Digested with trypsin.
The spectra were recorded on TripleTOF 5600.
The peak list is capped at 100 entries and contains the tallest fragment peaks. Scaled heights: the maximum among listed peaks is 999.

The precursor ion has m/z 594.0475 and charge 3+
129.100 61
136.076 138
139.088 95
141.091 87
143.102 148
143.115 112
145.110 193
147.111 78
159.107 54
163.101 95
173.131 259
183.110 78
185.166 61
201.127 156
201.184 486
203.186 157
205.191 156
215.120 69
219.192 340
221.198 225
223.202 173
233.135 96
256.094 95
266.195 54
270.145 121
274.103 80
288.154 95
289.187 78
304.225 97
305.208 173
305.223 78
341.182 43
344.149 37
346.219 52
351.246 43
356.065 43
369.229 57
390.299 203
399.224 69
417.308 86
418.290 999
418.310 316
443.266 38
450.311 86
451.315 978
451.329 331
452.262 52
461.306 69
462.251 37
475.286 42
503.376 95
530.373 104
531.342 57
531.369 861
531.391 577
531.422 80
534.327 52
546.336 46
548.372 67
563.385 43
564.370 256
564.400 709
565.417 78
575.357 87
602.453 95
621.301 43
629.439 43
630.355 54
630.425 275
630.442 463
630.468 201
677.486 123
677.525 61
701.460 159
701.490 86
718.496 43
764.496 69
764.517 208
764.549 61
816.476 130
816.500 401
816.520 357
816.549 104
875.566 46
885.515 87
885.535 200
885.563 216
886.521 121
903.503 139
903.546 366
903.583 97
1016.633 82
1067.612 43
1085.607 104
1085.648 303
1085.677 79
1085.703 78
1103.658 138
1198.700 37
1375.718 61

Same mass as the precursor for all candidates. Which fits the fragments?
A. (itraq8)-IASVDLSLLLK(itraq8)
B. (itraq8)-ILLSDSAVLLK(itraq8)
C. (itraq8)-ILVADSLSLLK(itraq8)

C: (itraq8)-ILVADSLSLLK(itraq8). Tally of matched b and y ions: 6 for A, 6 for B and 12 for C.

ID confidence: firm, 99%
Fragment assignments: 451.315 y1+, 564.400 y2+, 677.486 y3+, 764.517 y4+, 418.290 b1+, 531.391 b2+, 630.442 b3+, 701.490 b4+, 816.520 b5+, 903.546 b6+, 1016.633 b7+, 1103.658 b8+, 885.535 b6-H2O+, 1085.648 b8-H2O+, 390.299 a1+, 602.453 a3+, 256.094 int ADS-H2O, 270.145 int SLS-H2O, 274.103 int ADS, 288.154 int SLS, 399.224 int LVAD